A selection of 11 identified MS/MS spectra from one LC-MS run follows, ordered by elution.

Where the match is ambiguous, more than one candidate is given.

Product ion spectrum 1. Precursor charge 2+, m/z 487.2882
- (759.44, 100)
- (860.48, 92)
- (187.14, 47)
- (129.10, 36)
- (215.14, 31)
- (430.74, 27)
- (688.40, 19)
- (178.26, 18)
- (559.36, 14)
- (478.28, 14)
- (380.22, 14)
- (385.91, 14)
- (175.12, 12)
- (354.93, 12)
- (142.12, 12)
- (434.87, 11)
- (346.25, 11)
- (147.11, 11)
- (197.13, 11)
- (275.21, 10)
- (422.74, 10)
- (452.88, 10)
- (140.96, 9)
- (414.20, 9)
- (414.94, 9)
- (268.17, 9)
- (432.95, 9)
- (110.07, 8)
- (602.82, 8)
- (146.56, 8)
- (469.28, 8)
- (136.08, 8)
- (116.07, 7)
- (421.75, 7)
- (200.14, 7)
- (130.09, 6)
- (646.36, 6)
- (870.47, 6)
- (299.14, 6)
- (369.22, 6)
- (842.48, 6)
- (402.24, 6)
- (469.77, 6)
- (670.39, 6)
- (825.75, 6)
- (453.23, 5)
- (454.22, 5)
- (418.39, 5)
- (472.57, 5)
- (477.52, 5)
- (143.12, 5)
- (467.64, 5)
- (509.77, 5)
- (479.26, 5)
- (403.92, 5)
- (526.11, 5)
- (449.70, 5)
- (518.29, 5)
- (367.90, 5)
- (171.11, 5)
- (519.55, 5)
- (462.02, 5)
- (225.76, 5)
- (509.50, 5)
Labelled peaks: 147.11: y1 +K, 275.21: y2 +K, 346.25: y3 +A, 559.36: y5 +NV, 688.40: y6 +E, 759.44: y7 +A, 380.22: y7++, 860.48: y8 +T, 430.74: y8++, 215.14: b2 +IT, 129.10: y1-H2O, 130.09: y1-NH3, 670.39: y6-H2O, 842.48: y8-H2O, 197.13: b2-H2O, 268.17: b3-H2O, 187.14: a2, 478.28: prec-H2O++, 143.12: int(VA-CO), 171.11: int(VA), 200.14: int(AK), 414.20: int(AENV)
Shortlist:
1. ITAENVAKK 99%

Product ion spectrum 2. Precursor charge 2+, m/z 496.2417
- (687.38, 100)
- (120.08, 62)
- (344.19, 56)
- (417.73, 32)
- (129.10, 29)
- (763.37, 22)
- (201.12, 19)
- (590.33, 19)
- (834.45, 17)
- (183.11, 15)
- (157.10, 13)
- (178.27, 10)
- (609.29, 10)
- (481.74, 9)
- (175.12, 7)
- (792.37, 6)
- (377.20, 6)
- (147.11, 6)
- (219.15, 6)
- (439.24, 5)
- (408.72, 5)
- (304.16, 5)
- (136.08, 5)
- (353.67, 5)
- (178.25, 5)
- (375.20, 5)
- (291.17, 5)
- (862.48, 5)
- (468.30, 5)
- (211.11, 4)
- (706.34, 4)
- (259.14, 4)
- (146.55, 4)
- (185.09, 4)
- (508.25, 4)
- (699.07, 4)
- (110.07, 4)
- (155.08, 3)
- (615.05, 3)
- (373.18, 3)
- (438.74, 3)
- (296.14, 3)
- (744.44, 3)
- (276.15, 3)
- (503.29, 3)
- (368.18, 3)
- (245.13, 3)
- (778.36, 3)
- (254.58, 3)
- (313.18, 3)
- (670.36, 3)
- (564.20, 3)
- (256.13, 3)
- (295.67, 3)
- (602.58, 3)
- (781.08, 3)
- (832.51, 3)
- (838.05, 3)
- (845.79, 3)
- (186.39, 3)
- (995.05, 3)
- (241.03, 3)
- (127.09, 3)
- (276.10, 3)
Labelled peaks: 147.11: y1 +K, 276.15: y2 +E, 377.20: y3 +T, 508.25: y4 +M, 609.29: y5 +T, 706.34: y6 +P, 353.67: y6++, 763.37: y7 +G, 129.10: y1-H2O, 296.14: y5-H2O++, 373.18: y7-H2O++, 211.11: b2-H2O, 201.12: a2
Shortlist:
1. EVGPTMTEK 90%

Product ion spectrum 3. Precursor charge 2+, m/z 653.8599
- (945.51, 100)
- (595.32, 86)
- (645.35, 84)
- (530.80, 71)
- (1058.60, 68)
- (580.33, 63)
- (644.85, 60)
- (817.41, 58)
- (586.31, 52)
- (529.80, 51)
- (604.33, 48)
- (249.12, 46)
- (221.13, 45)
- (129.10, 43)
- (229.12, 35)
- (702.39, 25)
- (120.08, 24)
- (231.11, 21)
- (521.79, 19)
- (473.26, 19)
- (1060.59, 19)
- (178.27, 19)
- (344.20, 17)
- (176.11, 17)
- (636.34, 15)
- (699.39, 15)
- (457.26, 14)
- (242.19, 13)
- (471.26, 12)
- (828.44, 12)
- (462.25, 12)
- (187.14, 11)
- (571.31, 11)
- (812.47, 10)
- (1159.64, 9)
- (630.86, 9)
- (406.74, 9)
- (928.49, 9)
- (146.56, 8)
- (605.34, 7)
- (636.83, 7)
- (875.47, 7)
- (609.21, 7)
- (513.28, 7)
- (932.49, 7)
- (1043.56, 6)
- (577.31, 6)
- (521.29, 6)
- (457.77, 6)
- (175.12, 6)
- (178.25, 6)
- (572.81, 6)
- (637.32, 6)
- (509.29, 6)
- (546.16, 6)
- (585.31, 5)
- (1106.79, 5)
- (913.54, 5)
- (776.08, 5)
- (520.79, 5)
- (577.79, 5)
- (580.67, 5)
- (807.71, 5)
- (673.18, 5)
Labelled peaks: 702.39: y6, 817.41: y7 +D, 945.51: y8 +K, 473.26: y8++, 1058.60: y9 +I, 529.80: y9++, 1159.64: y10 +T, 580.33: y10++, 249.12: b2 +FT, 875.47: b7, 932.49: b8 +G, 1060.59: b9 +K, 530.80: b9++, 595.32: b10++ +E, 229.12: y2-H2O, 928.49: y8-NH3, 520.79: y9-H2O++, 521.29: y9-NH3++, 231.11: b2-H2O, 344.20: b3-H2O, 1043.56: b9-NH3, 521.79: b9-H2O++, 586.31: b10-H2O++, 221.13: a2, 644.85: prec-H2O++, 645.35: prec-NH3++, 242.19: int(IK), 120.08: Imm-F
Shortlist:
1. FTIKDRNGKEV 99%

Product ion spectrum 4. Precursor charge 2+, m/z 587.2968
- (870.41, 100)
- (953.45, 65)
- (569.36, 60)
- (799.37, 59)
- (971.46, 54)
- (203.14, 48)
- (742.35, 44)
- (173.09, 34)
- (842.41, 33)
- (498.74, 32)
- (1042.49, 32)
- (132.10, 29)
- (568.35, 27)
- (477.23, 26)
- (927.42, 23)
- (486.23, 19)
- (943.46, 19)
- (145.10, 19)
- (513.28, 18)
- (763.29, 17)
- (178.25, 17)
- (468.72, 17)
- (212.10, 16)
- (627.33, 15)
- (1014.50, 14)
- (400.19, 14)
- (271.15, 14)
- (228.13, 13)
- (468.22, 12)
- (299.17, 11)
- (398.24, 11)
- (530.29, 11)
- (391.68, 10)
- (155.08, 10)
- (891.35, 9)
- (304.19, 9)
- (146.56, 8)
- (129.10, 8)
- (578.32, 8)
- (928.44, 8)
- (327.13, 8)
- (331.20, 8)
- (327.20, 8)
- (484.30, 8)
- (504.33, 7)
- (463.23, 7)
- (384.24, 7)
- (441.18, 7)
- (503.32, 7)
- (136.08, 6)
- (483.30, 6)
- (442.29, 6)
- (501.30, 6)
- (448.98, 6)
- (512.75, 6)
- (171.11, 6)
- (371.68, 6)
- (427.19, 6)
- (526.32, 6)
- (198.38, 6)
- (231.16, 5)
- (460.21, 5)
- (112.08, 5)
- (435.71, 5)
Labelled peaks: 132.10: y1 +L, 203.14: y2 +A, 304.19: y3 +T, 271.15: b2 +NR, 384.24: b3 +L, 513.28: b4 +E, 627.33: b5 +N, 742.35: b6 +D, 371.68: b6++, 799.37: b7 +G, 400.19: b7++, 870.41: b8 +A, 435.71: b8++, 971.46: b9 +T, 486.23: b9++, 1042.49: b10 +A, 391.68: b7-NH3++, 427.19: b8-NH3++, 953.45: b9-H2O, 477.23: b9-H2O++, 512.75: b10-H2O++, 842.41: a8, 943.46: a9, 1014.50: a10, 145.10: int(AT-CO), 155.08: int(AT-H2O), 173.09: int(AT)
Shortlist:
1. NRLENDGATAL 99%

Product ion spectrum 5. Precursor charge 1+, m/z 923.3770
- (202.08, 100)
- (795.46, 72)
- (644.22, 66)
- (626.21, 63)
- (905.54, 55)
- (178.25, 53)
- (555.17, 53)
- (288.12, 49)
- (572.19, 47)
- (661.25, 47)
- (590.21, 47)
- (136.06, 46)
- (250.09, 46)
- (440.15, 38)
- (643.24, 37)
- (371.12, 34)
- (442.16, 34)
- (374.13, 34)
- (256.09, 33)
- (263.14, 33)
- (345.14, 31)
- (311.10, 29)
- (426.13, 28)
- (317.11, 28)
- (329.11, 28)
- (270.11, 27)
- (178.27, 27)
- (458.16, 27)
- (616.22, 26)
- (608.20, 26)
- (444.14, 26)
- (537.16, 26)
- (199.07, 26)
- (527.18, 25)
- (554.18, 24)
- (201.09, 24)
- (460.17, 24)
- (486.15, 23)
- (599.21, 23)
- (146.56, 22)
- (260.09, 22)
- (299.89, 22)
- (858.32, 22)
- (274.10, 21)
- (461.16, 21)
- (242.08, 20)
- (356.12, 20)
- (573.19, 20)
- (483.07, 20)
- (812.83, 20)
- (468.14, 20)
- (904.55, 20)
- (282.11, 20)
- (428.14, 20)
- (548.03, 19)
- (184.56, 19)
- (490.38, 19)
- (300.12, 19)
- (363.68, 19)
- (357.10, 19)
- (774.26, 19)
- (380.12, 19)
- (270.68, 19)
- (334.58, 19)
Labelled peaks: 263.14: y2 +ML, 202.08: b2 +NS, 317.11: b3 +D, 374.13: b4 +G, 461.16: b5 +S, 590.21: b6 +E, 661.25: b7 +A, 356.12: b4-H2O, 357.10: b4-NH3, 444.14: b5-NH3, 572.19: b6-H2O, 573.19: b6-NH3, 643.24: b7-H2O, 644.22: b7-NH3, 774.26: b8-H2O, 242.08: int(SDG-H2O), 256.09: int(GSE-H2O), 260.09: int(SDG), 270.11: int(SEA-H2O), 274.10: int(GSE), 288.12: int(SEA), 345.14: int(GSEA)
Shortlist:
1. NSDGSEAML 99%

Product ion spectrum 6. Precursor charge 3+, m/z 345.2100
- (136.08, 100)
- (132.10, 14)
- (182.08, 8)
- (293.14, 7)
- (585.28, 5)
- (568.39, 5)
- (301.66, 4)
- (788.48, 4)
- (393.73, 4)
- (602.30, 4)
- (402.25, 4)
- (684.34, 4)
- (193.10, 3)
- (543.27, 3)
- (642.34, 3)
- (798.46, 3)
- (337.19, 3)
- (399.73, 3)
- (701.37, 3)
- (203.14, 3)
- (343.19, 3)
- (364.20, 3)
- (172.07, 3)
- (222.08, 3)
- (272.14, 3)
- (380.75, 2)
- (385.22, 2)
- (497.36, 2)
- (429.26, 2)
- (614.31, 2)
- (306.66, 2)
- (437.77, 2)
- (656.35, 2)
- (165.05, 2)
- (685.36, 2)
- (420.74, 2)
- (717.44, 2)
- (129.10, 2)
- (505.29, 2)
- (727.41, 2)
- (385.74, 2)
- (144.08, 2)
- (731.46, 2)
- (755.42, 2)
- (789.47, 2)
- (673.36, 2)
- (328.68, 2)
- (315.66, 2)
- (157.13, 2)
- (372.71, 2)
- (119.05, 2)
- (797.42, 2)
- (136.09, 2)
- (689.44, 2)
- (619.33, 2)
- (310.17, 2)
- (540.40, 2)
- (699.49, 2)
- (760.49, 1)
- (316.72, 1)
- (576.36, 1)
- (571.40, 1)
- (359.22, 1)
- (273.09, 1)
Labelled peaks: 132.10: y1 +L, 203.14: y2 +A, 571.40: y5 +RVL, 699.49: y6 +K, 172.07: b2 +NG, 619.33: b5 +YKR, 310.17: b5++, 602.30: b5-NH3, 301.66: b5-NH3++, 701.37: b6-NH3, 144.08: a2, 497.36: int(KRVL), 505.29: int(GYKR), 136.08: Imm-Y
Shortlist:
1. NGYKRVLAL 98%

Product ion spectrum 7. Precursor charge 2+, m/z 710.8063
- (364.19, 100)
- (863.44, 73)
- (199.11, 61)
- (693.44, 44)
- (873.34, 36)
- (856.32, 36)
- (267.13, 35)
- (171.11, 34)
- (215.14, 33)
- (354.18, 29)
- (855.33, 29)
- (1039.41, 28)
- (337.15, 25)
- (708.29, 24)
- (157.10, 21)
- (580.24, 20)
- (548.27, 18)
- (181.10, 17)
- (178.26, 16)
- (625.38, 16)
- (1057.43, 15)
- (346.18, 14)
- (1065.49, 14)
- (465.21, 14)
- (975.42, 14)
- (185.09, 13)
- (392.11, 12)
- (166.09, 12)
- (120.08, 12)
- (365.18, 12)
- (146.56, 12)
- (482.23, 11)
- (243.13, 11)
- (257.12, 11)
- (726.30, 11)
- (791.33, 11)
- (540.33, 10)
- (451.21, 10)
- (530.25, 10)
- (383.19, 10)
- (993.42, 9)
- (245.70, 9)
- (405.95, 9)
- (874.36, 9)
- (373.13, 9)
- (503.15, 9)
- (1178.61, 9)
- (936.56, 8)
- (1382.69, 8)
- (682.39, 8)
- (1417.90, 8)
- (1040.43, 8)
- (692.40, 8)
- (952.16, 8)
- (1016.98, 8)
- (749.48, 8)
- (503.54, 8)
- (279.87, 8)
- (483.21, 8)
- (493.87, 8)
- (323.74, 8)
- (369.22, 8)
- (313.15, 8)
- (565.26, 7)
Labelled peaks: 166.09: y1 +F, 267.13: y2 +T, 364.19: y3 +P, 451.21: y4 +S, 548.27: y5 +P, 354.18: b3 +QPQ, 482.23: b4 +Q, 726.30: b6 +DE, 873.34: b7 +M(ox), 1057.43: b9 +PS, 346.18: y3-H2O, 530.25: y5-H2O, 337.15: b3-NH3, 465.21: b4-NH3, 580.24: b5-NH3, 708.29: b6-H2O, 855.33: b7-H2O, 856.32: b7-NH3, 993.42: b9-CH4SO, 1039.41: b9-H2O, 157.10: int(PS-CO), 171.11: int(PT-CO), 181.10: int(PT-H2O), 185.09: int(PS), 199.11: int(PT), 257.12: int(QQ), 373.13: int(QDE), 392.11: int(DEM(ox)), 120.08: Imm-F
Shortlist:
1. QPQQDEM(ox)PSPTF 99%

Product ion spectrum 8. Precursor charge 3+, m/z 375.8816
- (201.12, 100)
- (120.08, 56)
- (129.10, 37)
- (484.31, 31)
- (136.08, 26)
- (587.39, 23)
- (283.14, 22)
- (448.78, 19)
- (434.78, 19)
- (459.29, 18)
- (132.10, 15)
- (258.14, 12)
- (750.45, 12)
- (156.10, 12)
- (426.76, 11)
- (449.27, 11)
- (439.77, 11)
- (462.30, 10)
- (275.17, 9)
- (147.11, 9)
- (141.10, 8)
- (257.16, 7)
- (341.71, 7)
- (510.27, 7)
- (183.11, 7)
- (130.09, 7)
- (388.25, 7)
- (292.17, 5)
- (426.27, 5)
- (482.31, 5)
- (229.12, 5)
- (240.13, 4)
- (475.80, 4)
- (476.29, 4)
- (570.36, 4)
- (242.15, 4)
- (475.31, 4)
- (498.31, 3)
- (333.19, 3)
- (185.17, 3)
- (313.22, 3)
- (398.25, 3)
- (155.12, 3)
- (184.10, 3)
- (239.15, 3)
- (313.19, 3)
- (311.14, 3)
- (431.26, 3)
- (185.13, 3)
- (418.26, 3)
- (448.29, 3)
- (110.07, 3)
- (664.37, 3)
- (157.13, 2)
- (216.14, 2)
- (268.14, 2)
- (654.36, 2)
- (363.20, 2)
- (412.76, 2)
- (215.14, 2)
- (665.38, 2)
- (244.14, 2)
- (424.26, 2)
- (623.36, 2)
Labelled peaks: 147.11: y1 +K, 275.17: y2 +Q, 388.25: y3 +I, 459.29: y4 +A, 587.39: y5 +K, 750.45: y6 +Y, 229.12: b2 +DI, 129.10: y1-H2O, 130.09: y1-NH3, 257.16: y2-H2O, 258.14: y2-NH3, 570.36: y5-NH3, 201.12: a2, 157.13: int(AI-CO), 185.13: int(AI), 242.15: int(IQ), 283.14: int(FY-CO), 292.17: int(YK), 311.14: int(FY), 313.19: int(AIQ), 313.22: int(KAI), 363.20: int(YKA), 510.27: int(FYKA), 120.08: Imm-F, 136.08: Imm-Y
Shortlist:
1. DIFYKAIQK 99%

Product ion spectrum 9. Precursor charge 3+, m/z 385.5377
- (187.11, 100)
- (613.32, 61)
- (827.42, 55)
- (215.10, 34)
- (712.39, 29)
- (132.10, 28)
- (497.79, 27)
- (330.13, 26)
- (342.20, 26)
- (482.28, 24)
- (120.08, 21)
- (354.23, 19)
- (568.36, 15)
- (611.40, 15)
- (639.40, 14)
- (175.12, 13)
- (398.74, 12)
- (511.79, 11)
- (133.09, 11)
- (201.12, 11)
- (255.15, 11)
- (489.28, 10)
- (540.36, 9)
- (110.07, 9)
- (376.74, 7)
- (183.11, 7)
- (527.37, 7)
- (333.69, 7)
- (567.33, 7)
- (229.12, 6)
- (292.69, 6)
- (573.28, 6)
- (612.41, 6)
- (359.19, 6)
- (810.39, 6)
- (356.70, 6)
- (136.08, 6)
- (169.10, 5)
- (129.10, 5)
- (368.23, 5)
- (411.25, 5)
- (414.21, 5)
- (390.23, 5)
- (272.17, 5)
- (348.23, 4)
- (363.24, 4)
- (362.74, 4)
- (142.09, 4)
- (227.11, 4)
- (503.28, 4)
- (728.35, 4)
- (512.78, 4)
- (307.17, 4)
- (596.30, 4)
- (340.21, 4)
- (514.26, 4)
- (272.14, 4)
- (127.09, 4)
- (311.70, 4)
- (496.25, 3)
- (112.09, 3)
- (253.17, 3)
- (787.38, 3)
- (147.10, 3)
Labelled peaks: 255.15: y2 +HV, 411.25: y3 +R, 482.28: y4 +A, 613.32: y5 +M, 307.17: y5++, 712.39: y6 +V, 356.70: y6++, 827.42: y7 +D, 414.21: y7++, 229.12: b2 +ID, 596.30: y5-NH3, 810.39: y7-NH3, 201.12: a2, 330.13: int(DVD), 359.19: int(MAR), 496.25: int(MARH), 110.07: Imm-H, 112.09: Imm-R-NH3
Shortlist:
1. IDVDVMARHV 99%

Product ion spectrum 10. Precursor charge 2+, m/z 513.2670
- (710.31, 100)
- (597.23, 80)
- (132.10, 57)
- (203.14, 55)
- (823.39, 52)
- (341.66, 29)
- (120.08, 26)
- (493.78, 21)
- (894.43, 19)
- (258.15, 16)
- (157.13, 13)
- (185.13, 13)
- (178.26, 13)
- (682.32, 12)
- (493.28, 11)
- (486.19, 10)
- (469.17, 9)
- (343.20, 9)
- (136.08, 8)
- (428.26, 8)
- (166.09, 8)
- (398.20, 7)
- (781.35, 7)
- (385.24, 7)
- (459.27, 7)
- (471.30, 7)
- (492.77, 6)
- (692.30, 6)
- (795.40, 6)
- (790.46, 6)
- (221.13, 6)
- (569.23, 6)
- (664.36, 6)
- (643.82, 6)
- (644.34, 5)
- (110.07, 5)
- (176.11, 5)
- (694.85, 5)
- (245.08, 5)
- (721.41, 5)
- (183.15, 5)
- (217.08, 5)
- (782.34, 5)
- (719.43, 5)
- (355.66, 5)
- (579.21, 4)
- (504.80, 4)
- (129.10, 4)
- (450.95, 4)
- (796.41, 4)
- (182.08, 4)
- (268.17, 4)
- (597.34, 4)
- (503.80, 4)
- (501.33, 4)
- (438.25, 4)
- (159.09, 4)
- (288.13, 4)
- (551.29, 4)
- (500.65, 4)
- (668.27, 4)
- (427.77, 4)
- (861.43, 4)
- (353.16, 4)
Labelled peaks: 132.10: y1 +L, 203.14: y2 +A, 245.08: b2 +DE, 469.17: b4 +SH, 597.23: b5 +Q, 710.31: b6 +I, 355.66: b6++, 823.39: b7 +L, 894.43: b8 +A, 185.13: y2-H2O, 692.30: b6-H2O, 217.08: a2, 569.23: a5, 682.32: a6, 795.40: a7, 353.16: int(SHQ), 110.07: Imm-H
Shortlist:
1. DESHQILAL 99%

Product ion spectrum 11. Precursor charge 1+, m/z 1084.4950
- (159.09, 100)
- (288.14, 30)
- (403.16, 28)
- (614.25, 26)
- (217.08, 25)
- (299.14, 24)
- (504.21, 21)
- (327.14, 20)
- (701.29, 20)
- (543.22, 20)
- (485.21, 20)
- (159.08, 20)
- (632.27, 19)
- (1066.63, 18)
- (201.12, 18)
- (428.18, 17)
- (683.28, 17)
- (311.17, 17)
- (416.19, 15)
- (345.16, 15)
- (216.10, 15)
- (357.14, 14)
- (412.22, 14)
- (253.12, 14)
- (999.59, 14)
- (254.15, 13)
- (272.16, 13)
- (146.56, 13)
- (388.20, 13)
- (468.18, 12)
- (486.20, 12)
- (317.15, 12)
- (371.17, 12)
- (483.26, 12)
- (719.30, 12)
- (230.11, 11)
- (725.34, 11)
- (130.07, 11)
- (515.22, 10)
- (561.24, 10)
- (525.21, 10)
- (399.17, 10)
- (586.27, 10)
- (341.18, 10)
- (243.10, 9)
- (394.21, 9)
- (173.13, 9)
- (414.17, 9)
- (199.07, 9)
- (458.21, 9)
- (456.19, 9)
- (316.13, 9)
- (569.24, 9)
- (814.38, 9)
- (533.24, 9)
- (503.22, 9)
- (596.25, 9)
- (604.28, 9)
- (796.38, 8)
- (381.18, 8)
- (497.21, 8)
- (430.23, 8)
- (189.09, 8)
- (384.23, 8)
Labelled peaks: 253.12: y2 +AY, 217.08: b2 +SE, 403.16: b3 +W, 504.21: b4 +T, 561.24: b5 +G, 632.27: b6 +A, 719.30: b7 +S, 543.22: b5-H2O, 614.25: b6-H2O, 701.29: b7-H2O, 814.38: b8-H2O, 189.09: a2, 533.24: a5, 604.28: a6, 216.10: int(GAS), 230.11: int(TGA), 254.15: int(ASL-H2O), 272.16: int(ASL), 317.15: int(TGAS), 327.14: int(WTG-H2O), 345.16: int(WTG), 416.19: int(WTGA), 159.09: Imm-W
Shortlist:
1. SEWTGASLAY 99%

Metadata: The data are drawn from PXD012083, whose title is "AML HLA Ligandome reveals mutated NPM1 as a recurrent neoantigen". In terms of species, the sample is from Homo sapiens. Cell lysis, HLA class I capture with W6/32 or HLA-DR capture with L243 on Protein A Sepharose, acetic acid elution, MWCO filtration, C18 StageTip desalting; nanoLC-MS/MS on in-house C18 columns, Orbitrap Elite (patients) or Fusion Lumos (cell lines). Take into account that no protease digestion was applied to these peptides. Fragmented using HCD.